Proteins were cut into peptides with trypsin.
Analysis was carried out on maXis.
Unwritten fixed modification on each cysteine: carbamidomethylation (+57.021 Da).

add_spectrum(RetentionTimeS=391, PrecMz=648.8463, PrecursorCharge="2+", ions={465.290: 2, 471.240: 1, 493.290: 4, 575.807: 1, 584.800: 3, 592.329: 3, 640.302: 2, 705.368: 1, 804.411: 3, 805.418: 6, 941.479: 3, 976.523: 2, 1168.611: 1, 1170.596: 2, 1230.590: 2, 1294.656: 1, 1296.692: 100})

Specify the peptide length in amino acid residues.
It has 12 residues.

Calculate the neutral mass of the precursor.
M = (m/z − 1.00728) × 2 = 1295.678 Da.

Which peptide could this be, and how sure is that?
{"KQVHPDTGISSK": "high, 99%"}

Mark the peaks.
y9++ 471.240 | b4+ 493.290 | b11++ 575.807 | y11++ 584.800 | y6+ 592.329 | b6+ 705.368 | y8+ 804.411 | y9+ 941.479 | b9+ 976.523 | y11+ 1168.611 | precursor+ 1296.692

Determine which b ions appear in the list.
b4, b6, b9 and b11.

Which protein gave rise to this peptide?
Histone H2B type 3-B (H2BC26, Q8N257), residues 47 to 58 (not unique: other genes encoding it, 14).

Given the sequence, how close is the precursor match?
-4.1 ppm, based on a calculated m/z of 648.8490.